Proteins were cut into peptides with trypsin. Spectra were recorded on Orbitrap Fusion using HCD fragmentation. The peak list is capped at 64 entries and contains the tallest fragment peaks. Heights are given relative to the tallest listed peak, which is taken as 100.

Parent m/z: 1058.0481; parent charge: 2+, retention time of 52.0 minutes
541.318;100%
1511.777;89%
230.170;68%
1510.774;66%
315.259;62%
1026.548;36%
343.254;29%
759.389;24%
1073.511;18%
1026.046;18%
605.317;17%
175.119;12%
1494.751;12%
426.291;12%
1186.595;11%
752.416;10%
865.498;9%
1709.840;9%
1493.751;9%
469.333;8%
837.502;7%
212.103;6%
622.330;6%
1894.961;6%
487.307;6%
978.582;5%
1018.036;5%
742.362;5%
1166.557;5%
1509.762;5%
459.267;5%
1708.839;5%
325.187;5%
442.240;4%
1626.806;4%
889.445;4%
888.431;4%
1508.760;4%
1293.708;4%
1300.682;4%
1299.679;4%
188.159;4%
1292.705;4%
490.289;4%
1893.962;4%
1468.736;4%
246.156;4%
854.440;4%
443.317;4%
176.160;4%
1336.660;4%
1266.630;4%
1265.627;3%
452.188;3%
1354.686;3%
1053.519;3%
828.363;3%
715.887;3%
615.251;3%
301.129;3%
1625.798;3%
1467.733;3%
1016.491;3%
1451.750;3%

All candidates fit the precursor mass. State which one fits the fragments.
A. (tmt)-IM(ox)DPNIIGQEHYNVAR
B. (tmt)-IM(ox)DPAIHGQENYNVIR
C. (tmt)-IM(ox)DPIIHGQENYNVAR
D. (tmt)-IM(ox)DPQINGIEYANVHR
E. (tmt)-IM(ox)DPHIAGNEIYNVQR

The peptide is (tmt)-IM(ox)DPNIIGQEHYNVAR (A).

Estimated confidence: 0.99
Annotation: 175.119 y1 | 230.170 whole tag | 246.156 y2 | 315.259 a1 | 325.187 internal PNI | 343.254 b1 | 426.291 b2-CH4SO | 442.240 y4-NH3 | 452.188 internal GQEH | 459.267 y4 | 490.289 b2 | 541.318 b3-CH4SO | 605.317 b3 | 622.330 y5 | 742.362 y6-NH3 | 752.416 b5-CH4SO | 759.389 y6 | 865.498 b6-CH4SO | 888.431 y7 | 978.582 b7-CH4SO | 1016.491 y8 | 1026.046 precursor-CH4SO 2+ | 1026.548 precursor-CH4SO 2+ isotope | 1073.511 y9 | 1186.595 y10 | 1292.705 b10-CH4SO | 1293.708 b10-CH4SO isotope | 1299.679 y11 | 1300.682 y11 isotope | 1493.751 b11 | 1494.751 b11 isotope | 1510.774 y13 | 1511.777 y13 isotope | 1625.798 y14 | 1626.806 y14 isotope | 1708.839 y15-CH4SO | 1709.840 y15-CH4SO isotope